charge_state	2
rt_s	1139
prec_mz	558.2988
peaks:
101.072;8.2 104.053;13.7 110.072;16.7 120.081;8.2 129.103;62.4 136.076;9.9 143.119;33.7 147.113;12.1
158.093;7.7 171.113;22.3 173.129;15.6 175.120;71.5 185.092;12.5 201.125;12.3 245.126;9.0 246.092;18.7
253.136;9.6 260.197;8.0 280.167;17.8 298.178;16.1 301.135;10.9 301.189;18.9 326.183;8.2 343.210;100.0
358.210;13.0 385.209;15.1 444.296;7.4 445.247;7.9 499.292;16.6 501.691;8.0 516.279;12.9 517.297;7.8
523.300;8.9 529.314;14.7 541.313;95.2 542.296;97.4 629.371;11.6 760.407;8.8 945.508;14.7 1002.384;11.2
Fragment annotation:
129.103	y(1)-H2O+
143.119	a(2)+
171.113	b(2)+
301.189	y(3)+
104.053	immonium M
516.279	y(5)+
147.113	y(1)+
629.371	y(6)+
760.407	y(7)+
Call: AVANMLTNPGK, high, 99%
Elemental formula: C47H82N14O15S
Monoisotopic mass: 1114.5805 Da
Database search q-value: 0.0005
Protein: Alcohol dehydrogenase, iron-containing (DVU_0353, Q72F61)
Location: 106-116
Protein's organism: Nitratidesulfovibrio vulgaris
Order taken from the database: A1-V2, A3-N4, T7-N8, P9-G10

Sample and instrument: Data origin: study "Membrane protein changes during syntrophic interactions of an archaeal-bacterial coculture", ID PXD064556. The study covers Nitratidesulfovibrio vulgaris str. Hildenborough and Methanococcus maripaludis S2. Sample details: material: whole cells; medium: CCMA medium, anaerobic, 37 °C; time: stationary phase. Enzyme used for proteolysis: trypsin. Recorded with HCD fragmentation (instrument: Orbitrap Exploris 480).